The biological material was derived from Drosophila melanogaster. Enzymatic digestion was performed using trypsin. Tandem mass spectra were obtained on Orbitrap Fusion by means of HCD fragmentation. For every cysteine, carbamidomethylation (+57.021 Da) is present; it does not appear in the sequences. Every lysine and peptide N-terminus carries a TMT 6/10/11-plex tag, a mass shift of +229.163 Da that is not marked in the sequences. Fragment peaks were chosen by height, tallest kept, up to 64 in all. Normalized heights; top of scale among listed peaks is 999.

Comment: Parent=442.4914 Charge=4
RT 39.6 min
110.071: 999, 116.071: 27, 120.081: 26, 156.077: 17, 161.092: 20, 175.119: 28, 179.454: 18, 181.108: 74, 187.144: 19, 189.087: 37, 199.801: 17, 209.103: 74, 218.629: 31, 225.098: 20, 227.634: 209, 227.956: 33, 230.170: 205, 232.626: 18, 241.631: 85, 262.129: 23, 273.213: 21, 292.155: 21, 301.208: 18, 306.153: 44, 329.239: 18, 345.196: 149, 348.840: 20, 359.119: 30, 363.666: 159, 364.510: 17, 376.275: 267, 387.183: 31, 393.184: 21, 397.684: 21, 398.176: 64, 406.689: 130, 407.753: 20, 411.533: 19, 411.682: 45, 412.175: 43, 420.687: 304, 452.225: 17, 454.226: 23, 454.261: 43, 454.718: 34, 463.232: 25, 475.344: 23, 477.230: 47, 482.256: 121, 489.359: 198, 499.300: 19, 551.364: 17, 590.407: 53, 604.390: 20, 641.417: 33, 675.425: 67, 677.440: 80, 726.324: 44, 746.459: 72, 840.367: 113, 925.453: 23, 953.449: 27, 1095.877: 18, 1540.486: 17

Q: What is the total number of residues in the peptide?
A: Peptide length = 11 residues.

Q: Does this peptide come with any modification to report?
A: Nope.

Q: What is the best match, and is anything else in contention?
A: DHEDNLHSTLK (99%)

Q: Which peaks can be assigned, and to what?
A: 110.071 (imm H); 161.092 (int. ST-CO); 189.087 (int. ST); 225.098 (int. HS); 230.170 (cleaved tag); 232.626 (b2-H2O 2+); 241.631 (b2 2+); 306.153 (b3 2+); 345.196 (b1); 359.119 (int. EDN); 363.666 (b4 2+); 376.275 (y1); 393.184 (b8 3+); 407.753 (y5 2+); 411.682 (b5-H2O 2+); 412.175 (b5-NH3 2+); 420.687 (b5 2+); 452.225 (int. NLHS); 454.261 (a2); 477.230 (b6 2+); 482.256 (b2); 489.359 (y2); 590.407 (y3); 677.440 (y4); 726.324 (b4); 840.367 (b5); 925.453 (a6); 953.449 (b6)

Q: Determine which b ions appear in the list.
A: b1, b2, b3, b4, b5, b6 and b8.

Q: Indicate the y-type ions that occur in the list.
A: y1, y2, y3, y4 and y5.

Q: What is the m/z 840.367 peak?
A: m/z 840.367 is due to b5, that is, the first 5 residues (DHEDN), charge 1+.

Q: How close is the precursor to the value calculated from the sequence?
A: Error in ppm: 0.0 (calculated m/z 442.4914).